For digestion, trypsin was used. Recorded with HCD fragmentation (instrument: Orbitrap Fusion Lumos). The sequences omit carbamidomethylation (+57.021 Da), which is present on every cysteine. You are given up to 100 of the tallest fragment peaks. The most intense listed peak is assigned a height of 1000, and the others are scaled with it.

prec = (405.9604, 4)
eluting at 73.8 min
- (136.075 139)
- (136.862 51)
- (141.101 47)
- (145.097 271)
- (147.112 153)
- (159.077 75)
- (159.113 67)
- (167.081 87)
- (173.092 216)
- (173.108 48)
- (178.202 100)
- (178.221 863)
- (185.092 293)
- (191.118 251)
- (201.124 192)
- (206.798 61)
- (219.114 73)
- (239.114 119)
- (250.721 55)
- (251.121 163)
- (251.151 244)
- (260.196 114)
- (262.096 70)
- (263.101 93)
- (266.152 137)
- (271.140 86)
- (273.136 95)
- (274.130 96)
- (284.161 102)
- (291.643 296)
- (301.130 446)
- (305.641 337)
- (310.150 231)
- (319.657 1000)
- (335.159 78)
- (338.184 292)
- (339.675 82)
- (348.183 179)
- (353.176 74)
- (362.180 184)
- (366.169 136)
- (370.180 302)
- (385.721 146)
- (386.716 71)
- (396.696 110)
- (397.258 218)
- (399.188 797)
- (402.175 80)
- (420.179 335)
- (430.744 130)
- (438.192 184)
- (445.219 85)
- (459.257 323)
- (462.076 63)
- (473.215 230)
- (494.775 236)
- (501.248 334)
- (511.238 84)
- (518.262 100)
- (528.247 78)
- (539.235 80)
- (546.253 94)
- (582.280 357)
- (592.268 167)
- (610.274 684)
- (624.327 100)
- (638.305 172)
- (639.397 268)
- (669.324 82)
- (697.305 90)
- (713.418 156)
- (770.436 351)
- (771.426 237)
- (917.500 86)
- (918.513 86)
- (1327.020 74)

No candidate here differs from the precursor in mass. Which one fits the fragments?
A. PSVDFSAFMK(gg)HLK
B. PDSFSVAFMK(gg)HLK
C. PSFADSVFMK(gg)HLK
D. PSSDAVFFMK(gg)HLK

It is A, PSVDFSAFMK(gg)HLK.

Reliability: 0.99
Marked peaks: y1+ = 147.112, y2+ = 260.196, y3+ = 397.258, y4+ = 639.397, y5+ = 770.436, y5++ = 385.721, y6+ = 917.500, y6++ = 459.257, y7++ = 494.775, y10++ = 669.324, b2+ = 185.092, b3+ = 284.161, b4+ = 399.188, b5+ = 546.253, b2-H2O+ = 167.081, b3-H2O+ = 266.152, b5-H2O+ = 528.247, a5+ = 518.262, int. MK(gg)HL = 624.327